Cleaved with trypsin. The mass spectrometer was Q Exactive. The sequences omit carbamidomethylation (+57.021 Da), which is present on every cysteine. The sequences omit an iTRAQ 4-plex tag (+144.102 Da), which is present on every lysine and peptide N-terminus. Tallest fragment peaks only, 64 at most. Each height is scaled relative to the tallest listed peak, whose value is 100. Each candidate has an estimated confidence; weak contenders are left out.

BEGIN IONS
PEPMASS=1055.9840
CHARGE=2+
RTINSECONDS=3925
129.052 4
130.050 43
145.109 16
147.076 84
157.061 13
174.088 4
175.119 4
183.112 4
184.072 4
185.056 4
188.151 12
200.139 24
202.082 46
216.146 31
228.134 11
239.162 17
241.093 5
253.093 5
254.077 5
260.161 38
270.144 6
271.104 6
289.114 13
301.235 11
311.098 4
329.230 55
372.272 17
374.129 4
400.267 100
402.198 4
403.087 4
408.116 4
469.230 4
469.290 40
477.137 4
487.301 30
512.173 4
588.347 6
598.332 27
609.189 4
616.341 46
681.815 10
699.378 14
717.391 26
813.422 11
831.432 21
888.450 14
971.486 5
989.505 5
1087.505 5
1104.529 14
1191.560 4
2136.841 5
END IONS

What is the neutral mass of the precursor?
The m/z less the proton mass (1.00728), all multiplied by 2, is 2109.953 Da.

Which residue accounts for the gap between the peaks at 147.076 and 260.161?
Gap 113.085: leucine or isoleucine (L/I), residue mass 113.084.

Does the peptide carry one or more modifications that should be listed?
No.

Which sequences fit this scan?
ALASETNGTDSNGSNSSNIQ, 0.99

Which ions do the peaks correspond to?
147.076 is y1; 260.161 is y2; 216.146 is b1; 329.230 is b2; 400.267 is b3; 487.301 is b4; 616.341 is b5; 717.391 is b6; 831.432 is b7; 888.450 is b8; 989.505 is b9; 1104.529 is b10; 1191.560 is b11; 130.050 is y1-NH3; 469.290 is b4-H2O; 598.332 is b5-H2O; 699.378 is b6-H2O; 813.422 is b7-H2O; 971.486 is b9-H2O; 1087.505 is b10-NH3; 188.151 is a1; 301.235 is a2; 372.272 is a3; 588.347 is a5; 174.088 is internal SN-CO; 184.072 is internal SN-H2O; 200.139 is internal NI-CO; 202.082 is internal SN; 228.134 is internal NI; 271.104 is internal SNS-H2O; 289.114 is internal SNS; 374.129 is internal DSNG; 402.198 is internal SSNI; 145.109 is intact tag